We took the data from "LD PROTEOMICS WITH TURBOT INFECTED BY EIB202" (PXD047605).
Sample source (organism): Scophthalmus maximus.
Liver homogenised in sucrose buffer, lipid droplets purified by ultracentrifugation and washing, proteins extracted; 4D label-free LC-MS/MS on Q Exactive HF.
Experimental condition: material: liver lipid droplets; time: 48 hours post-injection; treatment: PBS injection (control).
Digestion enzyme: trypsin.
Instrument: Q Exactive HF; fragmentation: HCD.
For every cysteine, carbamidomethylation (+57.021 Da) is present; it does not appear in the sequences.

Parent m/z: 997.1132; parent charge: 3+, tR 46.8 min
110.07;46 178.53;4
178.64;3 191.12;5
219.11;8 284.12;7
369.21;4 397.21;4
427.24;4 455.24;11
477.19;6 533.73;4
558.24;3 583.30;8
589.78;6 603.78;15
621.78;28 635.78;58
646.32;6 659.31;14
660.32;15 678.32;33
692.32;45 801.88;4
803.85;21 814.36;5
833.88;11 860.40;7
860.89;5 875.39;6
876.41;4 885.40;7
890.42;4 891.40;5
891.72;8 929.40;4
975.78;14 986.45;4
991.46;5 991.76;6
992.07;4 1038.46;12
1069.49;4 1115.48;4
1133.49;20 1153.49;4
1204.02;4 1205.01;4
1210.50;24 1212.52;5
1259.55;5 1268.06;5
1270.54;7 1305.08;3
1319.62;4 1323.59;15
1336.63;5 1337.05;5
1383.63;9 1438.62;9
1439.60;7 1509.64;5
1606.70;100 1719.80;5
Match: AFVHQCAATM(ox)HLPADIGDYTDFYSSR, 0.99
PTMs: oxidation on M10
Share of listed intensity explained: 73%
Bond coverage: 17 of 25
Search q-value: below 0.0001
Stretches of unproven order: A1-F2, V3-H4, C6-A7, T20-D21, F22-R26
Annotation: 110.07 H immonium, 191.12 a2+, 219.11 b2+, 284.12 int(PAD), 397.21 int(LPAD), 427.24 a4+, 455.24 b4+, 558.24 b10-H2O++, 583.30 b5+, 635.78 b11++, 659.31 y5+, 692.32 b12++, 803.85 y14++, 814.36 b7+, 833.88 b15++, 860.40 y15++, 875.39 y7+, 885.40 b8+, 890.42 b16++, 975.78 p-CH4SO+++, 986.45 b9+, 1038.46 y8+, 1069.49 b10-CH4SO+, 1115.48 b10-H2O+, 1133.49 b10+, 1153.49 y9+, 1204.02 y21++, 1210.50 y10+, 1259.55 y22-NH3++, 1268.06 y22++, 1270.54 b11+, 1319.62 b12-CH4SO+, 1323.59 y11+, 1383.63 b12+, 1438.62 y12+, 1509.64 y13+, 1606.70 y14+, 1719.80 y15+